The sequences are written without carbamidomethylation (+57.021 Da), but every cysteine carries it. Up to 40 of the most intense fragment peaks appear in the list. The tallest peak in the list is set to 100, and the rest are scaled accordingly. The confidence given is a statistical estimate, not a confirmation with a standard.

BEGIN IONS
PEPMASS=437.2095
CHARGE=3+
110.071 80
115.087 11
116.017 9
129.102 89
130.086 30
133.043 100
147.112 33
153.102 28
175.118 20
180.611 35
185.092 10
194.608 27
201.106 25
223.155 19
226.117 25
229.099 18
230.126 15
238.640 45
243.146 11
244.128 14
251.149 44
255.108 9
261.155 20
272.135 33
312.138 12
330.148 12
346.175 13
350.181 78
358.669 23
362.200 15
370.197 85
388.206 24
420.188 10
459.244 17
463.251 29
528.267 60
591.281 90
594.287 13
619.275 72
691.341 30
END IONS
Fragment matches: y1 = 147.11 | y2 = 261.16 | y3 = 362.20 | y4 = 463.25 | y5 = 594.29 | y6 = 691.34 | y6^2 = 346.18 | b2 = 251.15 | b3 = 388.21 | b3^2 = 194.61 | b4 = 459.24 | b4^2 = 230.13 | b5 = 619.28 | b6^2 = 358.67 | y1-H2O = 129.10 | y1-NH3 = 130.09 | y2-H2O = 243.15 | y2-NH3 = 244.13 | b3-H2O = 370.20 | a2 = 223.16 | a5 = 591.28 | internal PM-CO = 201.11 | internal PM = 229.10 | internal PMT-H2O = 312.14 | internal PMT = 330.15 | immonium H = 110.07 | immonium C(cam) = 133.04
Call: HLHACPMTTNK, 0.99
PTMs: only the fixed ones
Molecular formula: C54H88N18O16S2
Theoretical neutral mass: 1308.6067 Da
Error: -0.0 ppm
Matched intensity: 72%
Backbone bonds with an ion: 9 of 10
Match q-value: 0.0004
Observed mass: 1308.607 Da

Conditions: Enzymatic digestion was performed using trypsin. Tandem mass spectra were obtained on Q Exactive. Where isotope peaks gave a fragment's charge, it was converted to its singly charged m/z.